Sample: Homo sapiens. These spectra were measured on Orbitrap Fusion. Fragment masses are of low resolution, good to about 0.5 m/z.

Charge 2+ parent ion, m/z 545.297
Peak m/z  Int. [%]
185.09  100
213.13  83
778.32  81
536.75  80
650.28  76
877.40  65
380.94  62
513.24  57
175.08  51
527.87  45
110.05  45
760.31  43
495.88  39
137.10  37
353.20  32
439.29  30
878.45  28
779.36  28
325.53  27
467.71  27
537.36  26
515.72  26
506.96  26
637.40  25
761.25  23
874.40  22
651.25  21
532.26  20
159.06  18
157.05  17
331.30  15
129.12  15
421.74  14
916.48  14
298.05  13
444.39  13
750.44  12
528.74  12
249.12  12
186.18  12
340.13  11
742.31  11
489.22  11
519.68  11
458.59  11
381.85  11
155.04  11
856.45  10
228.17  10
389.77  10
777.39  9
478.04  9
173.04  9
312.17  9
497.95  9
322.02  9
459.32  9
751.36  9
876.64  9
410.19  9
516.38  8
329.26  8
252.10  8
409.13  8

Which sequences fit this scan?
VLVQHC[+57.0215]PAR[+10.0083] (confidence 0.99)

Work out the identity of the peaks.
imm H at 110.05, y1 or a2 at 185.09, b2 at 213.13, b3 at 312.17, y3 at 353.20, y6++ at 389.77, y7++ at 439.29, y8++ at 495.88, y4 at 513.24, p-H2O++ at 536.75, y5 at 650.28, y5 M+1 at 651.25, y6 at 778.32, y6 M+1 at 779.36, y7 at 877.40, y7 M+1 at 878.45

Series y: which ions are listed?
y3, y4, y5, y6, y7 and y8.

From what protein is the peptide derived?
Lysine-specific demethylase 2A (KDM2A, Q9Y2K7), residues 835 to 843.